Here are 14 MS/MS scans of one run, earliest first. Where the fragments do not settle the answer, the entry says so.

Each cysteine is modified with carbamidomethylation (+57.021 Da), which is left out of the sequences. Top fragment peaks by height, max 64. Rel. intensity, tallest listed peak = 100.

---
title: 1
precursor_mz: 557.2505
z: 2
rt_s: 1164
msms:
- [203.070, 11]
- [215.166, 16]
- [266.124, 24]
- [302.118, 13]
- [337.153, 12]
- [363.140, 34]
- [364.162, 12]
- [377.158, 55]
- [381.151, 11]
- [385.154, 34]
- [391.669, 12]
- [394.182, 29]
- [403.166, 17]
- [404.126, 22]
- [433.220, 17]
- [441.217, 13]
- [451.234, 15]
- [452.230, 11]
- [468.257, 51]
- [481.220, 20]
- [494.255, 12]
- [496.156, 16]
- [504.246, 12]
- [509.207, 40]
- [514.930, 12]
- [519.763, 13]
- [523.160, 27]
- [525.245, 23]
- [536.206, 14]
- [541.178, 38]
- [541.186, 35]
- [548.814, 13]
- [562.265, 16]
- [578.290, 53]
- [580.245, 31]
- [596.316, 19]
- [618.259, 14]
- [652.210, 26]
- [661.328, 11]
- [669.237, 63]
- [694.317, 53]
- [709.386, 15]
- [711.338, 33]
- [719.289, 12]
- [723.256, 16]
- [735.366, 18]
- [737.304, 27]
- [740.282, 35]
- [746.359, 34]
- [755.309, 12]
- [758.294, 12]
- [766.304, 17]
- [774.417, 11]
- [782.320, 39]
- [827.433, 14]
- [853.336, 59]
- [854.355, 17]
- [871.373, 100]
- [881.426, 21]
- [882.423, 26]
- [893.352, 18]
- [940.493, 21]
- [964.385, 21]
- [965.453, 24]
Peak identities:
int. DQH	381.151
b(3)-H2O	385.154
int. QHQ	394.182
b(3)	403.166
int. CDQ	404.126
y(4)-NH3	451.234
y(4)	468.257
int. DQHQ	509.207
int. CDQH	541.186
y(5)	596.316
y(6)-NH3	694.317
y(6)	711.338
y(7)-NH3	854.355
y(7)	871.373
b(7)-H2O	893.352
Sequence: ELCDQHQAL (99%)
PTMs: only the fixed ones | Elemental formula: C45H72N14O17S | Explained intensity: 31% | Bond coverage: 4 of 8 | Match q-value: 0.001 | Protein's organism: Escherichia coli

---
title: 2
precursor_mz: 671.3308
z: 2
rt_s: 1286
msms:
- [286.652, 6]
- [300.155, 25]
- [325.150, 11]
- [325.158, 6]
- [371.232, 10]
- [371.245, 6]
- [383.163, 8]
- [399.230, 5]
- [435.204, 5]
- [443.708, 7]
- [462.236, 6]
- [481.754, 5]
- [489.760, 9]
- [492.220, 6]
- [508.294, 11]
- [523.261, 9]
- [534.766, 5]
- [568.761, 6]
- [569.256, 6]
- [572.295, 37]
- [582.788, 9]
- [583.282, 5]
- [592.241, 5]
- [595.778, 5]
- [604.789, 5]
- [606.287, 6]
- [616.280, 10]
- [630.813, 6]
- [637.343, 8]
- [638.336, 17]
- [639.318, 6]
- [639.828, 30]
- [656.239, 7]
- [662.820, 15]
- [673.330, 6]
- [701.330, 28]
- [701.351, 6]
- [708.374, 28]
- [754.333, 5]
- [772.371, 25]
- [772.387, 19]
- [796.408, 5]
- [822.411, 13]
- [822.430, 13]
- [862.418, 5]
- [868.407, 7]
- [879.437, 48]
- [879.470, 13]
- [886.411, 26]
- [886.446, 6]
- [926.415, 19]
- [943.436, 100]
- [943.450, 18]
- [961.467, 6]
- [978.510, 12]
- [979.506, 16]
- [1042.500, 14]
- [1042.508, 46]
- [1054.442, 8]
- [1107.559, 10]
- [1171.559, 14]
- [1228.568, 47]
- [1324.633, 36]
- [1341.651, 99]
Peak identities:
b(3)	300.155
b(4)	399.230
y(7)-NH3++	435.204
y(7)++	443.708
y(4)-CH4SO	508.294
y(4)	572.295
y(11)-NH3++	606.287
parent-NH3++	662.820
y(5)	701.330
y(6)-CH4SO	708.374
y(6)	772.371
y(7)-H2O	868.407
y(8)-CH4SO	879.437
y(7)	886.411
y(8)-NH3	926.415
y(8)	943.436
y(9)-CH4SO	978.510
y(9)	1042.508
b(10)	1054.442
y(10)	1171.559
y(11)	1228.568
parent	1341.651
Sequence: LGEVGNAEHM(ox)LR (99%)
PTMs: oxidation on M10 | Elemental formula: C55H92N18O19S | Explained intensity: 61% | Bond coverage: 9 of 11 | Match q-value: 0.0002 | Protein's organism: Escherichia coli

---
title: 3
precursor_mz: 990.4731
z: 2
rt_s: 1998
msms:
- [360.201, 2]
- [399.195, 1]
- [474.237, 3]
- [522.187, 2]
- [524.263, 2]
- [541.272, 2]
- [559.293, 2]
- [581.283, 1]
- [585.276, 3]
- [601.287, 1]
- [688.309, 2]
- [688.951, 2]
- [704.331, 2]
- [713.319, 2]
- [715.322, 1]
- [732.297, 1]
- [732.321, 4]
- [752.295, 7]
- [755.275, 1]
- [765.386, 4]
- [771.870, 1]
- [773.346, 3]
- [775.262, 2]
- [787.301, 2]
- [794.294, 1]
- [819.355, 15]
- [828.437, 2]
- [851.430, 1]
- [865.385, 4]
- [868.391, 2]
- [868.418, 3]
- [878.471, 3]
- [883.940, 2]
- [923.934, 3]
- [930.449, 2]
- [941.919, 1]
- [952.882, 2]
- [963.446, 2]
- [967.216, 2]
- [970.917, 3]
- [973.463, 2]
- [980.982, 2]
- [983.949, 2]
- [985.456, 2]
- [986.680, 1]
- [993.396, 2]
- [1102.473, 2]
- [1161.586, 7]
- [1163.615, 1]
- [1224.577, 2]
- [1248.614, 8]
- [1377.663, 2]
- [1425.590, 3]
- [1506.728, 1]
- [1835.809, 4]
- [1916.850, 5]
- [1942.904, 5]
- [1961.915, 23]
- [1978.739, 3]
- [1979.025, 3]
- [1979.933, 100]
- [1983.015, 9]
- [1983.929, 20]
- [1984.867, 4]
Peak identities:
y(3)	360.201
b(5)	474.237
y(9)-NH3++	524.263
b(6)-H2O	585.276
a(7)	704.331
b(7)	732.321
y(6)	765.386
b(8)	819.355
y(16)++	868.418
y(7)	878.471
b(11)	1102.473
y(10)	1161.586
y(11)	1248.614
y(12)	1377.663
parent	1979.933
Sequence: MLAGTEESPGEIELYQGR (90%)
PTMs: none | Elemental formula: C84H134N22O31S | Explained intensity: 51% | Bond coverage: 8 of 17 | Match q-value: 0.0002 | Protein's organism: Escherichia coli

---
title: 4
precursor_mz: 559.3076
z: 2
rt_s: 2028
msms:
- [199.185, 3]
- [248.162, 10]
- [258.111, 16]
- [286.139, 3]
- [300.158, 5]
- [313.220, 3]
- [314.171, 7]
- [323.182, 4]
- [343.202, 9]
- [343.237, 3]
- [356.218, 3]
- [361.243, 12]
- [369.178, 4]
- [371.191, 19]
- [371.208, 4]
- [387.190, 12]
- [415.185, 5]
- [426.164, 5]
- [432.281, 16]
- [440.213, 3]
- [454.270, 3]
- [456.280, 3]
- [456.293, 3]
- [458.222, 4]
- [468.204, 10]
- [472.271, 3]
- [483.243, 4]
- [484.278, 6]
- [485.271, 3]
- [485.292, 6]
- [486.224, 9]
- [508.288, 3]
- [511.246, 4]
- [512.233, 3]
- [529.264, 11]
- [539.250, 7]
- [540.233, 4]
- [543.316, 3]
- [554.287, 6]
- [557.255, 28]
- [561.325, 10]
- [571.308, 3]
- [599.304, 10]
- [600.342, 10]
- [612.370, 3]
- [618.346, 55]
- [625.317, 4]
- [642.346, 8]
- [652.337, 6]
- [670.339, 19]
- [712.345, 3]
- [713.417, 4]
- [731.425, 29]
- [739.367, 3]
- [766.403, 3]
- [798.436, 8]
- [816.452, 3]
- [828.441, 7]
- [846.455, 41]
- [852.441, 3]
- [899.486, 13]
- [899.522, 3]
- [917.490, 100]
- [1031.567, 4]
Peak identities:
y(2)	248.162
int. GEA	258.111
int. DIG	286.139
int. EAL	314.171
y(3)-H2O	343.237
y(3)	361.243
b(4)-H2O	369.178
int. IGEA	371.191
b(4)	387.190
int. DIGE	415.185
y(4)	432.281
y(5)-H2O	543.316
y(5)	561.325
y(6)-H2O	600.342
y(6)	618.346
y(7)-H2O	713.417
y(7)	731.425
b(8)-H2O	739.367
y(8)-H2O	828.441
y(8)	846.455
b(9)-H2O	852.441
y(9)-H2O	899.486
y(9)	917.490
Sequence: SLADIGEALKT (99%)
PTMs: none | Elemental formula: C48H84N12O18 | Explained intensity: 62% | Bond coverage: 8 of 10 | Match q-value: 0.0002 | Protein's organism: Escherichia coli

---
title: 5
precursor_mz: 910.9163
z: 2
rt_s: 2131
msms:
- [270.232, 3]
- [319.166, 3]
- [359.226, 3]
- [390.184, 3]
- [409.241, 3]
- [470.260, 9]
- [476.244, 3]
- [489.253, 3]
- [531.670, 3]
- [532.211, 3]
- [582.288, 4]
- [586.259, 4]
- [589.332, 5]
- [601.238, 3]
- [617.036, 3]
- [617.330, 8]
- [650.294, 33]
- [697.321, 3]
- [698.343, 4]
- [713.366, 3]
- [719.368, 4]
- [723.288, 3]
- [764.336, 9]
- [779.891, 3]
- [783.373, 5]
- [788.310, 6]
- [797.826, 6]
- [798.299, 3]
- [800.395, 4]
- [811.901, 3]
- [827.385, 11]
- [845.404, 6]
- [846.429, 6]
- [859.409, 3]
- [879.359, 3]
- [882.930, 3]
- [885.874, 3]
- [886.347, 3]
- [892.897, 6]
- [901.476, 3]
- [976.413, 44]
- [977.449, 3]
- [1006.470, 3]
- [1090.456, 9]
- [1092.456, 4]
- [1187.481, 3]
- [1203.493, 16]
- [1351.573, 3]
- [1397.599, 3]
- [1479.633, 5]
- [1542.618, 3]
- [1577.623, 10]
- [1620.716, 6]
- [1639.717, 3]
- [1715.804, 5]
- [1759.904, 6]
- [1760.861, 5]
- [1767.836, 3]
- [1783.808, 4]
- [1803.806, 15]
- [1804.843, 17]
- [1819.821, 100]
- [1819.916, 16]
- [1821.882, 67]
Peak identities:
y(3)	390.184
b(4)	470.260
a(5)	589.332
b(5)	617.330
y(5)	650.294
b(6)-H2O	713.366
y(6)	764.336
y(13)++	797.826
b(7)	845.404
y(7)	879.359
y(8)	976.413
y(9)	1090.456
y(10)-NH3	1187.481
y(11)	1351.573
y(12)	1479.633
y(13)-NH3	1577.623
b(14)	1639.717
Sequence: LLDQFNNPDNPYAHY (99%)
PTMs: none | Elemental formula: C83H113N21O26 | Explained intensity: 29% | Bond coverage: 11 of 14 | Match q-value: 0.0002 | Protein's organism: Escherichia coli

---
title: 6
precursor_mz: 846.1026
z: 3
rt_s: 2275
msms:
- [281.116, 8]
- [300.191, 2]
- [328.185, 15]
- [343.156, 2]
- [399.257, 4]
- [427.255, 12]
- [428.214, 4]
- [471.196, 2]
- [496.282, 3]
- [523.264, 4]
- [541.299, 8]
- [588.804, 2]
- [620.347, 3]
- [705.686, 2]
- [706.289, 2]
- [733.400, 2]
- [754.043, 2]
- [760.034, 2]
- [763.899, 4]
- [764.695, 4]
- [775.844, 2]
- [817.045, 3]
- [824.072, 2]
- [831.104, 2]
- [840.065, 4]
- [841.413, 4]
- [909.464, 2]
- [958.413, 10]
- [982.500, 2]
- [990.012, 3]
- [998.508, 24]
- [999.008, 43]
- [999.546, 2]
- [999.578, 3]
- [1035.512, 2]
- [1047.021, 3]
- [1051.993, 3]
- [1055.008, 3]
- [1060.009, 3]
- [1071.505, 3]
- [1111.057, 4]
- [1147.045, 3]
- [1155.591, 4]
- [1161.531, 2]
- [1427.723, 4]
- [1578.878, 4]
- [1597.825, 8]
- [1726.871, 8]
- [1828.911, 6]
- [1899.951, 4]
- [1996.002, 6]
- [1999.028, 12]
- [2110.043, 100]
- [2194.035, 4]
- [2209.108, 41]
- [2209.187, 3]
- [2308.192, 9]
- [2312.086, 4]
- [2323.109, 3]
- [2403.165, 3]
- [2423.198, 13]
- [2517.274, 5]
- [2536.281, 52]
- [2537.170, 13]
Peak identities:
a(3)	300.191
b(3)	328.185
a(4)	399.257
b(4)	427.255
int. DVVN	428.214
y(9)-NH3++	471.196
b(5)	541.299
b(6)-H2O	620.347
b(14)++	733.400
y(14)++	763.899
y(9)	958.413
y(19)++	998.508
y(19)++ iso1	999.008
y(20)-NH3++	1047.021
y(10)	1071.505
y(13)	1427.723
b(15)	1578.878
y(15)	1597.825
y(16)	1726.871
y(19)	1996.002
y(20)	2110.043
y(21)	2209.108
y(22)	2308.192
y(23)	2423.198
parent	2536.281
Sequence: IDVVNPATEAVISRIPDGQAEDAR (90%)
PTMs: none | Elemental formula: C107H178N32O39 | Explained intensity: 73% | Bond coverage: 11 of 23 | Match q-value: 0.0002 | Protein's organism: Escherichia coli

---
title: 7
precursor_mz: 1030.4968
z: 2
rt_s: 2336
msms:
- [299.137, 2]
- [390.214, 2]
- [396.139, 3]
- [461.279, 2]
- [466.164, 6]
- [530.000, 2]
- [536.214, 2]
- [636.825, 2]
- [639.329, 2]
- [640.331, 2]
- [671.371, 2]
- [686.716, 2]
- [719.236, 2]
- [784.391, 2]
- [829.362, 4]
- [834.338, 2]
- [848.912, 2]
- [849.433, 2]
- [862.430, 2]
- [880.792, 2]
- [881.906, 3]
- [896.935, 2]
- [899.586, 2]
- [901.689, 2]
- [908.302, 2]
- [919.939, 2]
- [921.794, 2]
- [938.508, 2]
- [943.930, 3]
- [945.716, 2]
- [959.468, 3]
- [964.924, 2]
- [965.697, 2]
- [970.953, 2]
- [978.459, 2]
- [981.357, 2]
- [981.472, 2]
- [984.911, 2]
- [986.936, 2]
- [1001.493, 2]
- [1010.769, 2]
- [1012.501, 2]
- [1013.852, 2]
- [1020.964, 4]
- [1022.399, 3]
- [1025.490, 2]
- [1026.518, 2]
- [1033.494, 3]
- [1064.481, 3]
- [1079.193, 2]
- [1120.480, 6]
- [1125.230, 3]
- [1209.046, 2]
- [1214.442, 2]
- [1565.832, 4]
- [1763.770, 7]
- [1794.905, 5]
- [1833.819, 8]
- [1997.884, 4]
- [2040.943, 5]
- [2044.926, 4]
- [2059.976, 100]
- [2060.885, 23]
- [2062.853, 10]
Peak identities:
y(4)	466.164
b(11)-H2O++	639.329
y(15)++	881.906
y(10)	1120.480
b(16)	1794.905
y(16)	1833.819
parent	2059.976
Sequence: LLAPKACWPEESLVAECS (75%) / something else (25%)

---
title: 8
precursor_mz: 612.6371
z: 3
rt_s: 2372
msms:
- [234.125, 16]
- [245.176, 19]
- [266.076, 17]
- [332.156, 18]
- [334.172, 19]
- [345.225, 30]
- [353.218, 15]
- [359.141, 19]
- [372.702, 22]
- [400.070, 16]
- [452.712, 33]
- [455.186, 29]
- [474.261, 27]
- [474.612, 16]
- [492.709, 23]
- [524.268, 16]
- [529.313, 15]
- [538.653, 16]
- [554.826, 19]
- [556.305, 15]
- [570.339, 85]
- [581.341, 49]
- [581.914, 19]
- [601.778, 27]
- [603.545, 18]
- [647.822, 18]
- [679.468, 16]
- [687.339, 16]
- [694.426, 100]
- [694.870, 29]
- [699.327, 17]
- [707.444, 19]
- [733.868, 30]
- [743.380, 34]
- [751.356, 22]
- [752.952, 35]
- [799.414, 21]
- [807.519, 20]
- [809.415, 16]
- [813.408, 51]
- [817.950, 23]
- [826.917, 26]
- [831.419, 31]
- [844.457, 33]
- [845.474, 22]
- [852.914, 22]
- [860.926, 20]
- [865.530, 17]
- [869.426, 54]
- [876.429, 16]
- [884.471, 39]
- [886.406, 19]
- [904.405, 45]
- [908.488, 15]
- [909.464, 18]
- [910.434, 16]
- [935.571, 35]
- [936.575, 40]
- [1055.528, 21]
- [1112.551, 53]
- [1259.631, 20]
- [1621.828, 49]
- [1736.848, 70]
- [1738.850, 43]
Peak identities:
a(3)	334.172
y(3)	345.225
y(4)	474.261
y(5)-NH3	556.305
y(7)	813.408
b(15)++	831.419
y(8)-H2O	908.488
y(8)-NH3	909.464
b(8)	910.434
y(9)	1055.528
y(10)	1112.551
y(11)	1259.631
y(14)	1621.828
y(15)	1736.848
Sequence: VDFSKFGEIE(-h2o)EVELGR (40%) / VDFSKFGEIEE(-h2o)VELGR (40%) / something else (20%)
These differ only in where the modification sits.

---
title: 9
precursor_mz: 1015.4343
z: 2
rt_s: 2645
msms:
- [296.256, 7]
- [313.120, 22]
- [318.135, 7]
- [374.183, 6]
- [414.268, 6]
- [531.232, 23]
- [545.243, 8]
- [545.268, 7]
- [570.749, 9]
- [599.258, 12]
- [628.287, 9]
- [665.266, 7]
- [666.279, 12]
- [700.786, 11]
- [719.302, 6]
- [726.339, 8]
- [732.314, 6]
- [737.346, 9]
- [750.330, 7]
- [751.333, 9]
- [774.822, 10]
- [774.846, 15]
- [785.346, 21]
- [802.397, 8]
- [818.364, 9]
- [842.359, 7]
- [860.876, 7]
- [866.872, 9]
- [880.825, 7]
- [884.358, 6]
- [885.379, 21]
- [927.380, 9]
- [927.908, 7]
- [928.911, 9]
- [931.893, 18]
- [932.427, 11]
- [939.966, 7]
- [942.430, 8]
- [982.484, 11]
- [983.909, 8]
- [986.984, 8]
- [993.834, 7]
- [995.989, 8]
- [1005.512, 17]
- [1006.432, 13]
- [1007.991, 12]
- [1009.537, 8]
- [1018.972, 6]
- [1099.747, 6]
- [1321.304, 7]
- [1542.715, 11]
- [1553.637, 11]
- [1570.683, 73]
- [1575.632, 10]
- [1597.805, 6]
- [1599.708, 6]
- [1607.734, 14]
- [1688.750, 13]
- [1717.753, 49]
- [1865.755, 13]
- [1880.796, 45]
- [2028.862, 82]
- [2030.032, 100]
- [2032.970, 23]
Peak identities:
y(2)	313.120
y(4)	531.232
b(6)-H2O	599.258
b(13)++	750.330
y(7)	885.379
b(16)-H2O++	931.893
parent-H2O++	1006.432
b(14)-NH3	1553.637
b(14)	1570.683
y(13)	1599.708
b(15)	1717.753
b(16)	1880.796
Sequence: GIMEGEYDHLPEQAFYM (55%) / something else (45%)

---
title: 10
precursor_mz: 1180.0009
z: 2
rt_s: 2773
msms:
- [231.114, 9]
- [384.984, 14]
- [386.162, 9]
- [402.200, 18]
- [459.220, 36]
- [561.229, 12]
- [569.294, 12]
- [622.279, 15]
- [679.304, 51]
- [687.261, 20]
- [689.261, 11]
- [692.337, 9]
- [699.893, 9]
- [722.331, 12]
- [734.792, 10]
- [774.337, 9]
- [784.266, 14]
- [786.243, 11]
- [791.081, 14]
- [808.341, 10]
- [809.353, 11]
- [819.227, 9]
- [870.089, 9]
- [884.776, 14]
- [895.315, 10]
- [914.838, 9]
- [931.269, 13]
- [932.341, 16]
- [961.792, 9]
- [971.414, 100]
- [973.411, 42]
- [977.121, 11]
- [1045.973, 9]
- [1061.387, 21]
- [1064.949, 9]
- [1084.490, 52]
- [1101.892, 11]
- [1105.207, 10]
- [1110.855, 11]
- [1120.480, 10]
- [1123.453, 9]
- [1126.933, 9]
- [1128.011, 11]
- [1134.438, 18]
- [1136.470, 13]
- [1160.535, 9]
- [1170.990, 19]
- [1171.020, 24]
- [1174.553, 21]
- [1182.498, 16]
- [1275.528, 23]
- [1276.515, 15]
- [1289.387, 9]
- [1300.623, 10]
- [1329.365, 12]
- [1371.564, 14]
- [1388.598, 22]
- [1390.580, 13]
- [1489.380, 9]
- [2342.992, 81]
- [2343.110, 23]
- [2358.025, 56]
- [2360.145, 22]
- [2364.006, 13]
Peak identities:
b(5)	386.162
y(5)	402.200
y(6)	459.220
y(7)	622.279
y(8)	679.304
b(8)	687.261
b(9)-NH3	784.266
y(9)	808.341
b(10)	932.341
y(10)	971.414
b(11)	1061.387
y(11)	1084.490
parent-H2O++	1170.990
b(13)	1275.528
b(14)-NH3	1371.564
b(14)	1388.598
Sequence: GVGGDDDANMETIIYEGYGPGGTA (90%)
PTMs: none | Elemental formula: C99H147N25O40S | Explained intensity: 38% | Bond coverage: 11 of 23 | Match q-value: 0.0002 | Protein's organism: Escherichia coli

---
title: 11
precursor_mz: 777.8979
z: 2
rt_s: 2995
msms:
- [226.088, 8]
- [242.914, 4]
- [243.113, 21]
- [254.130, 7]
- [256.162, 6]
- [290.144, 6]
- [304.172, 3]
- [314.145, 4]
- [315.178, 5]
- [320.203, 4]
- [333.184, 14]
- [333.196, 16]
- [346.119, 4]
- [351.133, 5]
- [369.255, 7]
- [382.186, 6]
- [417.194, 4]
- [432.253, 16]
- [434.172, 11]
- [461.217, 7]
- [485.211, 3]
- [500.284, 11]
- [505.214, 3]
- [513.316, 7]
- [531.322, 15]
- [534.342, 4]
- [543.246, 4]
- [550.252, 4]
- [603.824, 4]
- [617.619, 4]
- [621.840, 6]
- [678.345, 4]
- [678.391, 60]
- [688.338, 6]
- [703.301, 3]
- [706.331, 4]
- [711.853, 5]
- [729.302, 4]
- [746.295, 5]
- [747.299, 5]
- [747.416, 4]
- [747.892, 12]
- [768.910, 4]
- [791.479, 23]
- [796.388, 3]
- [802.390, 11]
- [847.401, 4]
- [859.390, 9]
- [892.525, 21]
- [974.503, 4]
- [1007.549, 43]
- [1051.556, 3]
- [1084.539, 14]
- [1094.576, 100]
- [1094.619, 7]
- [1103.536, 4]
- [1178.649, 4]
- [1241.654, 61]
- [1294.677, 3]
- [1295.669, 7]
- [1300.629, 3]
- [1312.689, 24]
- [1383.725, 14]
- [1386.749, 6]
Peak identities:
b(2)	243.113
b(3)	314.145
y(3)-H2O	315.178
y(3)	333.184
int. SDTI	417.194
y(4)	432.253
b(4)	461.217
y(5)-H2O	513.316
y(5)	531.322
y(6)	678.391
b(7)-NH3	747.299
y(7)	791.479
b(8)-H2O	859.390
y(8)	892.525
y(9)	1007.549
y(10)	1094.576
y(11)	1241.654
y(12)-H2O	1294.677
y(12)-NH3	1295.669
y(12)	1312.689
y(13)	1383.725
Sequence: (carb)-QAAFSDTIFVVGTR (90%)
PTMs: carbamylation on the N-terminus | Elemental formula: C69H107N19O22 | Explained intensity: 66% | Bond coverage: 11 of 13 | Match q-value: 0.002 | Protein's organism: Escherichia coli

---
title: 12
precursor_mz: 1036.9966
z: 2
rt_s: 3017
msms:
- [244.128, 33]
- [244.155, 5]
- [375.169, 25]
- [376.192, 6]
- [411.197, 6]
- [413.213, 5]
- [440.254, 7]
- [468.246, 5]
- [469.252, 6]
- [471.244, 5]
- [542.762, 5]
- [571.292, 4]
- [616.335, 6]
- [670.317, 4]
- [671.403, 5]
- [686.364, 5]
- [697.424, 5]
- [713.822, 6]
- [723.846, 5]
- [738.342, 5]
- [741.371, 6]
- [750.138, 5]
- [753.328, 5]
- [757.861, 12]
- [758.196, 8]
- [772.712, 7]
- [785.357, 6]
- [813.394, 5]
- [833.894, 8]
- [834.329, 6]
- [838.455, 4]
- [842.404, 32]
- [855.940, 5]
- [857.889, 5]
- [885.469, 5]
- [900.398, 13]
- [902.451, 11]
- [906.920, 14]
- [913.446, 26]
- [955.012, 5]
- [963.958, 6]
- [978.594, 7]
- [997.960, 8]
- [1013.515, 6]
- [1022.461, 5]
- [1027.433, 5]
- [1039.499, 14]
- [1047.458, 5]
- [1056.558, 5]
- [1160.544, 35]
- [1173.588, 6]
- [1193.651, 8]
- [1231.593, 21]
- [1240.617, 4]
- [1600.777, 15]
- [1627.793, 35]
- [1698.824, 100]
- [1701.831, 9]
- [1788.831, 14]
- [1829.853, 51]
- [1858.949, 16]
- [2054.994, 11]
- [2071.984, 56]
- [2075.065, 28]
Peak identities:
y(2)	244.128
y(3)	375.169
int. PDALA	468.246
int. FYFI	571.292
b(12)-NH3++	713.822
b(13)++	757.861
y(8)	842.404
b(7)	900.398
b(16)-NH3++	906.920
y(9)	913.446
b(17)++	963.958
b(8)	1047.458
b(9)	1160.544
y(11)	1173.588
b(10)	1231.593
b(14)	1627.793
b(15)	1698.824
b(16)	1829.853
Sequence: FDGNRFYFIAPDALAMPQ (99%)
PTMs: none | Elemental formula: C97H137N23O26S | Explained intensity: 53% | Bond coverage: 9 of 17 | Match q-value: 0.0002 | Protein's organism: Escherichia coli

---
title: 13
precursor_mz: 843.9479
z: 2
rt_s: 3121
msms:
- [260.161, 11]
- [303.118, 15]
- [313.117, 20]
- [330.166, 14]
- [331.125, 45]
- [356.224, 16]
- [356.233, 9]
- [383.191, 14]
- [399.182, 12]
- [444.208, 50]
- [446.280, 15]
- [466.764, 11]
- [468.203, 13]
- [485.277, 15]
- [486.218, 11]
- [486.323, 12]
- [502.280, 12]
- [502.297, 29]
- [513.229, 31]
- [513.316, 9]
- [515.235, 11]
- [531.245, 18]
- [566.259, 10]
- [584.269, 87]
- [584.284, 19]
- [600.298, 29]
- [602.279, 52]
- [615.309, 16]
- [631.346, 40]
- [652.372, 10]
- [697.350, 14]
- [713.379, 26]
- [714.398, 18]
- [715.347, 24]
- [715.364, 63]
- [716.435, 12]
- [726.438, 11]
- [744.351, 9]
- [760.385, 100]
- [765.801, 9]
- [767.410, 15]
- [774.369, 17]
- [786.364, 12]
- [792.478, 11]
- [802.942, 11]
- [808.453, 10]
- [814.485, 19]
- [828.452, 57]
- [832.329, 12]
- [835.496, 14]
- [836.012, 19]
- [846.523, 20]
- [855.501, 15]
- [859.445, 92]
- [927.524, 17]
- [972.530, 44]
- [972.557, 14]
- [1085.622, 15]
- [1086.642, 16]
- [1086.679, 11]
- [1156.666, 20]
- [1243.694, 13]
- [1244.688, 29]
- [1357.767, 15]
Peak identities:
b(6)-H2O	584.269
b(6)	602.279
b(7)-H2O	697.350
b(7)	715.364
y(7)	760.385
b(8)	828.452
y(8)	859.445
b(9)	927.524
y(9)	972.530
y(10)	1085.622
Sequence: NIGDTTLIVLQENVSA (50%) / something else (50%)

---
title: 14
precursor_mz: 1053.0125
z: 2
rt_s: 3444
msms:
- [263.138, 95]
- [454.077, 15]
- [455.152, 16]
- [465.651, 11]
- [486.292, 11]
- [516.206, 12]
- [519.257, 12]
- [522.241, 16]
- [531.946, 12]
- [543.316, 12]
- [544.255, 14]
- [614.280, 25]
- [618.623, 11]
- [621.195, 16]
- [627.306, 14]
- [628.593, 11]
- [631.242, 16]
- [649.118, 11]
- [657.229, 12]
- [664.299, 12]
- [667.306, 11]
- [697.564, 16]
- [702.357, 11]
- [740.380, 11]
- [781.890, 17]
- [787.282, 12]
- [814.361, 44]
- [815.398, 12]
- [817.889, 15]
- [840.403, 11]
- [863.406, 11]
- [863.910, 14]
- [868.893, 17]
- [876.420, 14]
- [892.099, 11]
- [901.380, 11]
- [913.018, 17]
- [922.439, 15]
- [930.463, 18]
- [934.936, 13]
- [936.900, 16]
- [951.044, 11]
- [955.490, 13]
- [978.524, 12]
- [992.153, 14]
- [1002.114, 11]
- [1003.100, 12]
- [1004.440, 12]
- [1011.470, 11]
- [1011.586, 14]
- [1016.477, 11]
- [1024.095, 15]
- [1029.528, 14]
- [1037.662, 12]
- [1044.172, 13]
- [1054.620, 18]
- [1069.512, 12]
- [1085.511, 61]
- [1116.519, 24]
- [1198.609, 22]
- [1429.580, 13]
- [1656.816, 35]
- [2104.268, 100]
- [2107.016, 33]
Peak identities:
y(2)	263.138
b(5)	614.280
b(6)-H2O	667.306
b(7)	814.361
b(8)	901.380
b(10)	1085.511
b(11)	1198.609
Sequence: EEQQVAESIALTDDTLVPF (80%) / something else (20%)

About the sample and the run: Organisms in this study: Saccharomyces cerevisiae and Escherichia coli str. K-12 substr. W3110. Experimental condition: extract: newly synthesised protein eluate (amino acid-blocked streptavidin beads). Digestion was done with trypsin. MS instrument: Bruker Daltonics timsTOF series.